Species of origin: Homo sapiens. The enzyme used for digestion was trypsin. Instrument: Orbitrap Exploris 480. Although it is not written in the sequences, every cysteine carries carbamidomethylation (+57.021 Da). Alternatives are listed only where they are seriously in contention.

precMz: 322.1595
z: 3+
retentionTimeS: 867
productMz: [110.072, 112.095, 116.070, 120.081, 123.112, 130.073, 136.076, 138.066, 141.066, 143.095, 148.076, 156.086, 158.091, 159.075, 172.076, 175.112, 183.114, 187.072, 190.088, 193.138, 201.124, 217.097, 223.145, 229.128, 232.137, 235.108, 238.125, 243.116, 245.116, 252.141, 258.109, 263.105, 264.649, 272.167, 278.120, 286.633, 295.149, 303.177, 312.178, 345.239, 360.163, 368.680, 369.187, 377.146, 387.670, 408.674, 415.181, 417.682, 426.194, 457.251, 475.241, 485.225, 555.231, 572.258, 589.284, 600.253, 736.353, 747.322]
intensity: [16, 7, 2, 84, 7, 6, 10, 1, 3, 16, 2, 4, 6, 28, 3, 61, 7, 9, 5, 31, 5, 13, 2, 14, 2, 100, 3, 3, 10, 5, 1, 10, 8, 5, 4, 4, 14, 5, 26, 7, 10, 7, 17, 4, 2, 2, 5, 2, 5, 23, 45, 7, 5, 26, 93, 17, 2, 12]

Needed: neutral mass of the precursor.
Computed: 963.457 Da. Method: (m/z − 1.00728) × 3.

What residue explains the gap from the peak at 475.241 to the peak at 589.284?
Delta = 114.043; match: asparagine (N) (residue mass 114.043).

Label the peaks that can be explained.
y2 312.178
y3 475.241
y3++ 238.125
y4 589.284
y4++ 295.149
y5 736.353
y5++ 368.680
y6++ 426.194
y1-NH3 158.091
y4-NH3 572.258
y4-NH3++ 286.633
y5-NH3++ 360.163
y6-NH3++ 417.682
a2 201.124
internal-DF-CO 235.108
internal-DF 263.105
internal-DFN 377.146
Imm-H 110.072
Imm-F 120.081
Imm-Y 136.076

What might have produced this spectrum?
LDFNYHR [almost certain, 99%]

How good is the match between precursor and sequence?
Taking 322.1594 as the calculated m/z, the error equals +0.4 ppm.

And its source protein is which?
Carboxypeptidase M (CPM, P14384), residues 18 to 24.